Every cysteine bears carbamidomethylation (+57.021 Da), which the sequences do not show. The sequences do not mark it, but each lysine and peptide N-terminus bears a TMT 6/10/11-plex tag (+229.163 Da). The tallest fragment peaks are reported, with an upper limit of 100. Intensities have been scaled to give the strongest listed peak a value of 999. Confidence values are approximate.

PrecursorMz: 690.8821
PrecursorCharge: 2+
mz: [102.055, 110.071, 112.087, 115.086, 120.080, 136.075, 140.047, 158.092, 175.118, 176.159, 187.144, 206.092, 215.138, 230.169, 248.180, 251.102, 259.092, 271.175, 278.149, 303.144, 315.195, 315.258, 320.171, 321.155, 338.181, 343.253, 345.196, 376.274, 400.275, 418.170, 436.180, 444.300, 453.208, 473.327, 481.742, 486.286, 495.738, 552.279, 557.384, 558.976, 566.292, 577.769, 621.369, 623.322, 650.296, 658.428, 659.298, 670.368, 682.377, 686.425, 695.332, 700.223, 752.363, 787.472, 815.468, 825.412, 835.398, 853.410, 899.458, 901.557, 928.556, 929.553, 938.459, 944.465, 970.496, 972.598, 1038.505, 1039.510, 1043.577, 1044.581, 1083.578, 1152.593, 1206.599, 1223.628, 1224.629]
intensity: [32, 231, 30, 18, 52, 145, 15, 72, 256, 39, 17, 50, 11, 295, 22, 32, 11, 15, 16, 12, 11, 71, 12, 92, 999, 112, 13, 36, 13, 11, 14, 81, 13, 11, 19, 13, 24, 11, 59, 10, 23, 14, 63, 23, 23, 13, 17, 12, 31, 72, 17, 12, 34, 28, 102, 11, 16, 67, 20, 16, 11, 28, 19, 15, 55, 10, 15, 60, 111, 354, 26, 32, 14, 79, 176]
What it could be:
1. LTLEEIDYR - 99%
Modifications: only the fixed ones
Theoretical neutral mass: 1379.7499 Da
Mass error: -0.2 ppm
Matched intensity: 59%
From protein: Dipeptidyl-peptidase IV (NEMVEDRAFT_v1g197301, A7RHS0)
Residues: 1004-1012
Organism: Nematostella vectensis
Observed mass: 1379.750 Da
Fragment ions:
338.181 → y2
230.169 → cleaved tag
175.118 → y1
136.075 → immonium Y
343.253 → b1
1043.577 → b7
815.468 → b5
321.155 → y2-NH3
444.300 → b2
686.425 → b4
158.092 → y1-NH3
315.258 → a1
557.384 → b3
102.055 → immonium E
112.087 → immonium R-NH3
787.472 → a5
566.292 → y4
187.144 → int TL-CO
695.332 → y5
1038.505 → y8
436.180 → y3-NH3
453.208 → y3
658.428 → a4
320.171 → y2-H2O
928.556 → b6
215.138 → int TL
259.092 → int EE

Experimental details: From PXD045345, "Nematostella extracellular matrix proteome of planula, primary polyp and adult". The origin of the sample is Nematostella vectensis. The proteins underwent trypsin digestion. Instrument of acquisition: Q Exactive.